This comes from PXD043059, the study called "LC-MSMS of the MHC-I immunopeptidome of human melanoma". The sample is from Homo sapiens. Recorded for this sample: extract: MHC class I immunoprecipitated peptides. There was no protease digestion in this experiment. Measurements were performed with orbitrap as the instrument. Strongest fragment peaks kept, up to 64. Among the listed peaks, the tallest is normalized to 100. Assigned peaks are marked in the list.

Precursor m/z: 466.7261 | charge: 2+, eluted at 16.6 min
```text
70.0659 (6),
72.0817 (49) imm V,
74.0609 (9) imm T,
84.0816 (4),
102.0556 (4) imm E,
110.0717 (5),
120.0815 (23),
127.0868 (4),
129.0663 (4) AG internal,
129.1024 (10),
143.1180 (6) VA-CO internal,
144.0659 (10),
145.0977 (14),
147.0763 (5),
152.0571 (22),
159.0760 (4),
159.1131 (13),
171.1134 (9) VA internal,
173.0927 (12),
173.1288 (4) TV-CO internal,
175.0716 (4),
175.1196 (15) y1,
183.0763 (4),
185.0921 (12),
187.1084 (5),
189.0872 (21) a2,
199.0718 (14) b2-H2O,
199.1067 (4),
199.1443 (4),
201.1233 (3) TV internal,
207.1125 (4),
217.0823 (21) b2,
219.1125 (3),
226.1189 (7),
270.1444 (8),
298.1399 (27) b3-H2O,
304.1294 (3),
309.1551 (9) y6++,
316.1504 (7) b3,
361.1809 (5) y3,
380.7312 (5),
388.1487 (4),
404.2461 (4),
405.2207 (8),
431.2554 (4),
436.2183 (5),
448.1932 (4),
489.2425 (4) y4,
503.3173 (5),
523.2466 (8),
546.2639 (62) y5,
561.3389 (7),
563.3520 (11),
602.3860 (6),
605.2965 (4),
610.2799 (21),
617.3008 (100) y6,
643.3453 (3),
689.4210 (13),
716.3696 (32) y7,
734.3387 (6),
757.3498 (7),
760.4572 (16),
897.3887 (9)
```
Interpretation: DTVAGQGER
Posterior probability: 99%
PTMs: none
Molecular formula: C36H61N13O16
Calculated mass: 931.4359 Da
Explained intensity: 54%
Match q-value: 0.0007
Taxon: Homo sapiens
Measured neutral mass: 931.438 Da
Order not shown by the fragments: D1-T2, G7-E8